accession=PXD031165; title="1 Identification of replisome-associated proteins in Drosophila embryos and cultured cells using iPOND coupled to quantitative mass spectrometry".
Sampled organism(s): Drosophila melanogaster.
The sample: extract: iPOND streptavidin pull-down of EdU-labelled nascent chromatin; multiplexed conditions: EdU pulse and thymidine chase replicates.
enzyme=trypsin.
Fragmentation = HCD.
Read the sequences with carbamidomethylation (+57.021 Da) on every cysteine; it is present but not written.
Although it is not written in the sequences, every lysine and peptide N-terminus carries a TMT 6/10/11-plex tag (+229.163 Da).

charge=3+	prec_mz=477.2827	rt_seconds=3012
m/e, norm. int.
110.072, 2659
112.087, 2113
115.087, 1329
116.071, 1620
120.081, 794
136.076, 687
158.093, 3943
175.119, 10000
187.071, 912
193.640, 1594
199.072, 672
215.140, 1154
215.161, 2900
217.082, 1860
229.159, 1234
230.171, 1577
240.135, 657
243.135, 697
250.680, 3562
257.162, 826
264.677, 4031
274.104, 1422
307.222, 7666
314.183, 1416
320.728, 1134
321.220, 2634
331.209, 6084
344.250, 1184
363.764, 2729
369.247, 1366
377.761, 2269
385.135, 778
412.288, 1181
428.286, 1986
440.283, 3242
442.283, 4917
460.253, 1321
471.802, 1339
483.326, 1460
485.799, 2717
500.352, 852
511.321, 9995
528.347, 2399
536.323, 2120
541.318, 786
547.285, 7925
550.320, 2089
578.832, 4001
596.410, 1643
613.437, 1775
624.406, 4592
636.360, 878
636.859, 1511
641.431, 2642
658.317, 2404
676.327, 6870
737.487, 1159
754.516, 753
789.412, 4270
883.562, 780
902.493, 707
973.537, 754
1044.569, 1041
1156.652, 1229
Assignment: RAAILESEGVR
How sure: confident, 99%
Mods: only the fixed ones
Elemental formula: C58[13C]4H109N18[15N]O19
Theoretical neutral mass: 1428.8252 Da
Precursor mass error: +0.8 ppm
Intensity explained: 74%
Backbone bonds with an ion: 10 of 10
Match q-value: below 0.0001
From protein: SD03319p (Stoml2, Q8T3K9)
Annotated peaks:
112.087 → immonium R-NH3
158.093 → y1-NH3
175.119 → y1
187.071 → internal EG
193.640 → b1^2+
199.072 → internal ES-H2O
215.140 → internal LE-CO
217.082 → internal ES
229.159 → b2^2+
230.171 → intact tag
243.135 → internal LE
257.162 → y2-NH3
264.677 → b3^2+
274.104 → internal SEG
314.183 → y3-NH3
321.220 → b4^2+
331.209 → y3
369.247 → b5-NH3^2+
377.761 → b5^2+
440.283 → b2-NH3
442.283 → b6^2+
460.253 → y4
485.799 → b7^2+
500.352 → a3
511.321 → b3-NH3
528.347 → b3
541.318 → b8-H2O^2+
547.285 → y5
550.320 → b8^2+
578.832 → b9^2+
613.437 → a4
624.406 → b4-NH3
641.431 → b4
658.317 → y6-H2O
676.327 → y6
737.487 → b5-NH3
754.516 → b5
789.412 → y7
883.562 → b6
902.493 → y8
973.537 → y9
1044.569 → y10
1156.652 → b9